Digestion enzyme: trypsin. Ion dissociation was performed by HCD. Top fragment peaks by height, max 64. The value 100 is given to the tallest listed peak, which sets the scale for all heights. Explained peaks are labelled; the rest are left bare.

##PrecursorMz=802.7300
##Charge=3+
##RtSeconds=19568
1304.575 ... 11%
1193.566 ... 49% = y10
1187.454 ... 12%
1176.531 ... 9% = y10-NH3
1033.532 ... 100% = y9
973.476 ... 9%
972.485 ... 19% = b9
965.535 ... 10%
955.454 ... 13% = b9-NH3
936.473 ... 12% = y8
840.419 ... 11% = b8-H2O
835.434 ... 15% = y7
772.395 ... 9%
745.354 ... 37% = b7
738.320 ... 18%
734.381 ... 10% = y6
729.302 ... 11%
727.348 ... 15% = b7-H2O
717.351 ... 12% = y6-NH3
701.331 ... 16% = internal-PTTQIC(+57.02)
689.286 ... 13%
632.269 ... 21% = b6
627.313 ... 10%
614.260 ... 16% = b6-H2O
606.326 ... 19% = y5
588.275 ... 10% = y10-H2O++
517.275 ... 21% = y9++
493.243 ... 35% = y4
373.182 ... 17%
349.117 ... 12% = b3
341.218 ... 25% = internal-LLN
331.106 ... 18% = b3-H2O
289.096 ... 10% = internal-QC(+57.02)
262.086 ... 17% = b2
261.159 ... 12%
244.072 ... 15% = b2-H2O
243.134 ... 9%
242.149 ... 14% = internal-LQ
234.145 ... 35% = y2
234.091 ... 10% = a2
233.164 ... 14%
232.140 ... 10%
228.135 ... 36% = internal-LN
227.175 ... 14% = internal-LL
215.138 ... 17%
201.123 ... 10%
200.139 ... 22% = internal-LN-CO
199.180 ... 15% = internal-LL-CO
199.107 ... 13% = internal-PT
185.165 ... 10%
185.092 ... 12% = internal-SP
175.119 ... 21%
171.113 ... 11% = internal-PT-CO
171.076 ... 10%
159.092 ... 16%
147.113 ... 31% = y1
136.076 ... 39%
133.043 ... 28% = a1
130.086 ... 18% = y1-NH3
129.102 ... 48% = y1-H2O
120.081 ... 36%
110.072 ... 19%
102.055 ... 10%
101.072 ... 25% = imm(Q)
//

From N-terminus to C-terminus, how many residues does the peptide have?
Number of residues: 21.

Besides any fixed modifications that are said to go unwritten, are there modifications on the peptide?
Yes, this peptide has carbamidomethylation on C1, carbamidomethylation on C12 and carbamidomethylation on C18.

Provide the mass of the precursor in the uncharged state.
Computed: 2405.168 Da. Method: (m/z − 1.00728) × 3.

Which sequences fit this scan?
C(+57.02)TSPSVLLNLQC(+57.02)PTTQIC(+57.02)VSK [very strong, 99%]

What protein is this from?
Choline transporter-like protein 5 (SLC44A5, Q8NCS7), residues 100 to 120.

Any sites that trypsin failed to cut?
None present.